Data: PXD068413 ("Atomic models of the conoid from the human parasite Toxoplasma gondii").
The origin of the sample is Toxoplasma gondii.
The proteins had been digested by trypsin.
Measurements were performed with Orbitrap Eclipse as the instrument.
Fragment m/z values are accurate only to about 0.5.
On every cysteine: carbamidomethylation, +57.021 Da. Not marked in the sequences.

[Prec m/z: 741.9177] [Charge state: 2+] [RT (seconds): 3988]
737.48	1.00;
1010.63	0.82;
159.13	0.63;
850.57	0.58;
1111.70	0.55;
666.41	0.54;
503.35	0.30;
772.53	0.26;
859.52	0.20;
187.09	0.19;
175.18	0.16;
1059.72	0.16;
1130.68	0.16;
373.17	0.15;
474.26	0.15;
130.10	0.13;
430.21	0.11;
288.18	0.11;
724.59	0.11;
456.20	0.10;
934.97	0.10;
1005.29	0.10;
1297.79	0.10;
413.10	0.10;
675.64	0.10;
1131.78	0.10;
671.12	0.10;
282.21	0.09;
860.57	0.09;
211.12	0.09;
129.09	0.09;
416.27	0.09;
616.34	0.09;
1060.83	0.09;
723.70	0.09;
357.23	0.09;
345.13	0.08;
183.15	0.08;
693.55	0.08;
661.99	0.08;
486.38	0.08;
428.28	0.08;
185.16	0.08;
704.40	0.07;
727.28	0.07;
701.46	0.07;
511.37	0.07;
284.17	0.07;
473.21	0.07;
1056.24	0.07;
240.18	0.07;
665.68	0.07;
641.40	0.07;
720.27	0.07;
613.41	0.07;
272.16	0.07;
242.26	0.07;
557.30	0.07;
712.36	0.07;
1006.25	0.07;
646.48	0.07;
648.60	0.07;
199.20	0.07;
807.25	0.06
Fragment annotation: [(175.18, "y_1"), (240.18, "b_3"), (357.23, "y_3-H2O"), (428.28, "y_4-H2O"), (430.21, "y_9++"), (511.37, "b_6"), (613.41, "y_13-H2O++"), (661.99, "y_14-H2O++"), (671.12, "y_14++"), (675.64, "y_7"), (693.55, "b_8-H2O"), (772.53, "y_8"), (859.52, "y_9"), (860.57, "y_9 isotope"), (1059.72, "y_11"), (1060.83, "y_11 isotope"), (1130.68, "y_12"), (1131.78, "y_12 isotope")]
Proposed peptide: AAPLASLSPAASALSR
Conf.: 90%
PTMs: none
Mass error: +0.4 ppm
Matched intensity: 21%
Backbone bonds with an ion: 9 of 15
Protein's organism: Toxoplasma gondii
Neutral mass: 1481.821 Da